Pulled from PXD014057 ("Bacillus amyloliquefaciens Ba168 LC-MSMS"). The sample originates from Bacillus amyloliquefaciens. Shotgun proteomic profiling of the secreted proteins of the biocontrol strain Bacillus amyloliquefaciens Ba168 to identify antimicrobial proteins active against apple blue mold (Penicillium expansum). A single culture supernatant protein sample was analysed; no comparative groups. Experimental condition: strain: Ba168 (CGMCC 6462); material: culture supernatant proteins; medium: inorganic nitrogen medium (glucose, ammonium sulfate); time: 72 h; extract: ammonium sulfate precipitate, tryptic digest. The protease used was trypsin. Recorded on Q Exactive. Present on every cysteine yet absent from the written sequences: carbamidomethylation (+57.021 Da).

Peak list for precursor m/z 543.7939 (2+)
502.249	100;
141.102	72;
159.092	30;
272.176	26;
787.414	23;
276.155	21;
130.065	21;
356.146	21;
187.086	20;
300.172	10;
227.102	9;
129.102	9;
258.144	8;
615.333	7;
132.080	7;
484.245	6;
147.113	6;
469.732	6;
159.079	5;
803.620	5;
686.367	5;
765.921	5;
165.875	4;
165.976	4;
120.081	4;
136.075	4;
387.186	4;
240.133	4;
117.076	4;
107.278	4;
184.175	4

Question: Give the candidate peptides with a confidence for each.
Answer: LWTAIPEEK
ID confidence: 99%
Other possibilities: none found

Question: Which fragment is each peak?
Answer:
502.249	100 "y4";
141.102	72 "unknown";
159.092	30 "imm(W)";
272.176	26 "a2";
787.414	23 "y7";
276.155	21 "y2";
130.065	21 "unknown";
356.146	21 "int PEE";
187.086	20 "unknown";
300.172	10 "b2";
227.102	9 "int PE";
129.102	9 "y1-H2O";
258.144	8 "y2-H2O";
615.333	7 "y5";
132.080	7 "unknown";
484.245	6 "unknown";
147.113	6 "y1";
469.732	6 "unknown";
159.079	5 "unknown";
803.620	5 "unknown";
686.367	5 "y6";
765.921	5 "unknown";
165.875	4 "unknown";
165.976	4 "unknown";
120.081	4 "unknown";
136.075	4 "unknown";
387.186	4 "y3-H2O";
240.133	4 "unknown";
117.076	4 "unknown";
107.278	4 "unknown";
184.175	4 "unknown"

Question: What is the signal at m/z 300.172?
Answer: Ion b2 is the peak at m/z 300.172: the first 2 residues (LW), charge 1+.

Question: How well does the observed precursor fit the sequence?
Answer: m/z calculated: 543.7951. Resulting error: -2.3 ppm.

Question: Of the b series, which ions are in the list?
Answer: b2.

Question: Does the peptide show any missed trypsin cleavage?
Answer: No missed sites.